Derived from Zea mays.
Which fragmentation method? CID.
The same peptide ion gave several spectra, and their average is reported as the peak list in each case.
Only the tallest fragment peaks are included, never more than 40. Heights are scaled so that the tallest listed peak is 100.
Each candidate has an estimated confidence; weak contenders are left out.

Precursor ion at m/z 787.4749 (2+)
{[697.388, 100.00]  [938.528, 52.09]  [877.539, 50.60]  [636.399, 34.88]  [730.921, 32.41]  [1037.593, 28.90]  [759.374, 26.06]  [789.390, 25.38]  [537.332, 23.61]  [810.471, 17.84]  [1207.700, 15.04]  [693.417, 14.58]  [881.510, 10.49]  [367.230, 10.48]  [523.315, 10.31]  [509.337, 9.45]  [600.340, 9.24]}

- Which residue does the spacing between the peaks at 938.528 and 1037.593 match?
  Subtraction gives 99.065, which matches the residue mass of valine (V) (99.068).

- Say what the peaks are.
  [(600.340, "y6"), (697.388, "y7"), (810.471, "y8"), (881.510, "y9"), (938.528, "y10"), (1037.593, "y11"), (1207.700, "y13"), (730.921, "y16++"), (367.230, "b4"), (537.332, "b6"), (636.399, "b7"), (693.417, "b8"), (877.539, "b10"), (509.337, "a6"), (523.315, "int PGVGLV")]

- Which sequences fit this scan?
  LPGVGLVGAIPPGTLGR
Certainty: 0.99
Other candidates: none